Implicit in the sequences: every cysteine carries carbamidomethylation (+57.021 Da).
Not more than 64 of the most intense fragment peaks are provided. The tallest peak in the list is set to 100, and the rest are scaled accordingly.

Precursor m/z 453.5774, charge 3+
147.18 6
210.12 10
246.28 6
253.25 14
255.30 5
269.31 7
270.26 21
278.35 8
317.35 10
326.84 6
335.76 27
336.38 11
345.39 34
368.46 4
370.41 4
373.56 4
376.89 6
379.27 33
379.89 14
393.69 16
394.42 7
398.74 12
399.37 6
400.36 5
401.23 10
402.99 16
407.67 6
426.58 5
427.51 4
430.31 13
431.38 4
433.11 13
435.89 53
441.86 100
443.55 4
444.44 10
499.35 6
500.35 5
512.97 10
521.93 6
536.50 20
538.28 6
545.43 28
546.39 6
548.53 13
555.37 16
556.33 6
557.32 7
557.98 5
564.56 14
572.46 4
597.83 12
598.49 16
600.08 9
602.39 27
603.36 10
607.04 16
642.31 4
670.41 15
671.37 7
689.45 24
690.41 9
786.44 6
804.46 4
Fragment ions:
147.18 y1
246.28 y2
317.35 y3
430.31 y4
545.43 y5
602.39 y6
689.45 y7
345.39 y7(2+)
804.46 y8
402.99 y8(2+)
270.26 b2
555.37 b5
278.35 b5(2+)
670.41 b6
335.76 b6(2+)
379.27 b7(2+)
407.67 b8(2+)
521.93 b10(2+)
557.32 b11(2+)
607.04 b12(2+)
444.44 y9-18(2+)
536.50 y11-18(2+)
253.25 b2-17
398.74 b8-18(2+)
512.97 b10-18(2+)
548.53 b11-18(2+)
597.83 b12-18(2+)
431.38 y4+i
546.39 y5+i
556.33 b5+i
603.36 y6+i
671.37 b6+i
690.41 y7+i
ID: LRPSTDSGDLAVK
P(correct): 99%
Mods: none
Elemental formula: C57H99N17O21
Calculated monoisotopic mass: 1357.7201 Da
Intensity explained: 55%
Cleavages seen: 9 of 12
Taxon: Chlamydomonas reinhardtii
Neutral mass: 1357.710 Da

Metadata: The sample was prepared from Chlamydomonas reinhardtii. Experimental condition: run type: fraction series; strain: UTEX 2337 (cell wall-less); material: whole cells; extract: nuclear extract (CelLytic PN kit); method: size exclusion fractionation (BioSep-SEC-s4000), Orbitrap Fusion; fraction: 34. Proteins were cut into peptides with trypsin. MS2 resolution: low (0.5 m/z tolerance).